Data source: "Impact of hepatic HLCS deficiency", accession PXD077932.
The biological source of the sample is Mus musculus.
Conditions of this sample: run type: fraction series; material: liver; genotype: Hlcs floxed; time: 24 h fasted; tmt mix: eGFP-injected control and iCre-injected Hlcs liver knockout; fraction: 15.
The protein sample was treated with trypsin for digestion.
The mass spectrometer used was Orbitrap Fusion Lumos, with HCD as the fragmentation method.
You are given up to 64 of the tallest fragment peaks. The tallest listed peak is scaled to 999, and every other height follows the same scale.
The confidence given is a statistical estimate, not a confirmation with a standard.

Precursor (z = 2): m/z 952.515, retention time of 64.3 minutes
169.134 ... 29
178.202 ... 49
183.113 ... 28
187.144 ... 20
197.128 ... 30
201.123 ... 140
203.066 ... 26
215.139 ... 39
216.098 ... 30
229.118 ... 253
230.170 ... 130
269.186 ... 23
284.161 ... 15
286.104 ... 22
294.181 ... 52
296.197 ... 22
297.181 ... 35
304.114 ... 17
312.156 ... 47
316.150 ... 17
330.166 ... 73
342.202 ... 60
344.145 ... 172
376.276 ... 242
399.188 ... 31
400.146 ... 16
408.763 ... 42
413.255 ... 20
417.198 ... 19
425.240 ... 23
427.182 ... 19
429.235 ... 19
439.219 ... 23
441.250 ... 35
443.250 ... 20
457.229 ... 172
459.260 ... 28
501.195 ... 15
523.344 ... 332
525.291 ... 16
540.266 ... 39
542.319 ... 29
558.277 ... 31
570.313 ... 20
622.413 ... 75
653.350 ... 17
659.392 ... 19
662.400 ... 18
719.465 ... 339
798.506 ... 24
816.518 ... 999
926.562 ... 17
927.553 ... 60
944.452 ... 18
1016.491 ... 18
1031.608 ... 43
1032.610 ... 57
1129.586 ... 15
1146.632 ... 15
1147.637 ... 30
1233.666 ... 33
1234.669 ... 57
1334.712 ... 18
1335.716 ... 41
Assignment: LDLDLTSDSQPPVFK[TMT6plex] (0.99)
PTMs: a TMT 6/10/11-plex tag on K15 | Calculated monoisotopic mass: 1903.0141 Da | Bond coverage: 12 of 14 | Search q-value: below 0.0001 | Organism: Mus musculus | Precursor neutral mass: 1903.015 Da | Order taken from the database: L1-D2, S9-Q10
Annotation: 816.518 -> y5 | 719.465 -> y4 | 523.344 -> y2 | 229.118 -> b2 | 376.276 -> y1 | 457.229 -> b4 | 344.145 -> int. DLD | 201.123 -> a2 | 230.170 -> whole tag | 622.413 -> y3 | 330.166 -> int. DLT | 927.553 -> y6-NH3 | 342.202 -> b3 | 294.181 -> int. PPV | 312.156 -> int. DLT-H2O | 1031.608 -> y7 | 215.139 -> int. LT | 441.250 -> int. PPVF | 1233.666 -> y9 | 216.098 -> int. SQ | 197.128 -> int. PV | 169.134 -> int. PV-CO | 542.319 -> a5 | 203.066 -> int. SD | 439.219 -> b4-H2O | 286.104 -> int. TSD-H2O | 443.250 -> int. LDLT | 187.144 -> int. LT-CO | 570.313 -> b5 | 417.198 -> int. DLTS | 429.235 -> a4 | 1334.712 -> y10 | 653.350 -> b6-H2O | 304.114 -> int. TSD | 1146.632 -> y8